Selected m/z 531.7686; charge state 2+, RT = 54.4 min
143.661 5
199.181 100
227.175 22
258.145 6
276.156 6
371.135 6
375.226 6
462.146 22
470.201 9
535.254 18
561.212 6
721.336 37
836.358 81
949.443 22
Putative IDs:
#1 LLDWC[+57.0215]VEK - almost certain
Mods: carbamidomethylation on C5; Error: +1.0 ppm; Precursor neutral mass: 1061.523 Da; Stretches of unproven order: E7-K8
Fragment matches: a2 = 199.181, y6 = 836.358, y5 = 721.336, DWC[+57.0215] internal = 462.146, b2 = 227.175, y7 = 949.443, y4 = 535.254, y3 = 375.226, y2-H2O = 258.145, y2 = 276.156, DWC[+57.0215]V internal = 561.212

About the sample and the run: Proteins were cut into peptides with trypsin. The experiment used Q Exactive Plus as its mass spectrometer.